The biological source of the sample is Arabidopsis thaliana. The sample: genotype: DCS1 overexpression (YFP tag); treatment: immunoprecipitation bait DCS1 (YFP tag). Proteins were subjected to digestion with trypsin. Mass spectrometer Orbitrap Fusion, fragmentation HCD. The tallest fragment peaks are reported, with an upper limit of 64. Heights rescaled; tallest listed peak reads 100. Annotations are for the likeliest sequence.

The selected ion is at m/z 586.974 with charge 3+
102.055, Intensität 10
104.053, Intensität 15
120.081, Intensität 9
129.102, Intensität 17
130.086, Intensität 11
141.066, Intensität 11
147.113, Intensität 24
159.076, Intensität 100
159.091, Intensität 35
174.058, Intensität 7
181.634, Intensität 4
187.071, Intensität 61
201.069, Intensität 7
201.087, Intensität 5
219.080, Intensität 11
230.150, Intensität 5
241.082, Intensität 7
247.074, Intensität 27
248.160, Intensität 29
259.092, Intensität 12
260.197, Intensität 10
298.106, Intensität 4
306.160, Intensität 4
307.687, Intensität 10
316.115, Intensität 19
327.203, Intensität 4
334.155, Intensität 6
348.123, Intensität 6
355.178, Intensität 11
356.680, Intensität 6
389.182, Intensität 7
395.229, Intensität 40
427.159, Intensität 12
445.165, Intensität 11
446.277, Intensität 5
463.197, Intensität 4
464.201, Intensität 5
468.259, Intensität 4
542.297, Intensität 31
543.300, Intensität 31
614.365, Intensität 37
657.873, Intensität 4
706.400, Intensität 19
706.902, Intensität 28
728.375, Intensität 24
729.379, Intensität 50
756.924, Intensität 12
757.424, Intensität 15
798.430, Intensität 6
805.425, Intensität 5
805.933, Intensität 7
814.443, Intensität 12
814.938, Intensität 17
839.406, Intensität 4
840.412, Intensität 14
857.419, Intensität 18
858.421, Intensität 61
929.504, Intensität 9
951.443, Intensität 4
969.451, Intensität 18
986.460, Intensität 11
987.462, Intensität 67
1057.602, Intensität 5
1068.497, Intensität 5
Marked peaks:
104.053,Imm-M
129.102,y1-H2O
130.086,y1-NH3
147.113,y1
159.091,Imm-W
219.080,a2
247.074,b2
260.197,y2
307.687,y5 2+
348.123,b3
355.178,int PAW
427.159,b4-H2O
446.277,y3
468.259,int IPAW
614.365,y5
657.873,y12 2+
706.400,y13 2+
706.902,y13 2+ 13C
756.924,y14 2+
757.424,y14 2+ 13C
805.425,y15-H2O 2+
805.933,y15-H2O 2+ 13C
814.443,y15 2+
814.938,y15 2+ 13C
929.504,y8
1057.602,y9
Sequence: MDTPSGIKDSIPAWIK (confident, 99%)
Modified residues: none; Chemical formula: C79H127N19O24S; Monoisotopic mass: 1757.9022 Da; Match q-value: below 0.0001; Measured neutral mass: 1757.900 Da
Further peaks fit a co-eluting peptide: DAEEWFFTK (2+, m/z 586.77): b2 187.071, y2 248.160, b3 316.115, y3 395.229, y4 542.297, y5 728.375, y6 857.419, y7 986.460